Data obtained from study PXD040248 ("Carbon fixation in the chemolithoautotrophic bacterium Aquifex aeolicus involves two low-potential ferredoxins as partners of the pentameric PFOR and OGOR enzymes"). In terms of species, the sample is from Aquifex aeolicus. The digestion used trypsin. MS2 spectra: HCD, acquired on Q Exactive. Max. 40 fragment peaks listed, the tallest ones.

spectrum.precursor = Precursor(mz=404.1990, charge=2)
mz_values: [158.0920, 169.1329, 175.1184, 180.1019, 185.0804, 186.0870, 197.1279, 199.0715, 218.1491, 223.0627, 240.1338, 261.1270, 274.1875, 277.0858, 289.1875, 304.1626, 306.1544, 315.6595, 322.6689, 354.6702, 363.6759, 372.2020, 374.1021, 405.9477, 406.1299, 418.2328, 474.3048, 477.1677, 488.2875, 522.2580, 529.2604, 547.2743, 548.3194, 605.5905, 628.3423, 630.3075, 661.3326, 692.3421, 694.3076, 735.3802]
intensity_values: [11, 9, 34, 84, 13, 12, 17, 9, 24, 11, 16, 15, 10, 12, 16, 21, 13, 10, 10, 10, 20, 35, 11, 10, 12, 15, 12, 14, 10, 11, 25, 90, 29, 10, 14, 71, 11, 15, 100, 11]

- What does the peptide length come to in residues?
  The peptide has 7 residues.

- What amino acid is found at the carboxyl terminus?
  That is lysine (K).

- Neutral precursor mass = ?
  806.383 Da. Working: subtract the proton mass 1.00728 from the m/z, then multiply by 2.

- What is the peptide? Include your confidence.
  IM(+15.99)EEAAK [0.99]

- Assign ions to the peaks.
  197.13 = b2-CH4SO, 218.15 = y2, 261.13 = b2, 289.19 = y3, 372.20 = prec-CH4SO 2+, 406.13 = internal-M(+15.99)EE, 418.23 = y4, 477.17 = internal-M(+15.99)EEA, 529.26 = y5-H2O, 547.27 = y5, 630.31 = y6-CH4SO, 694.31 = y6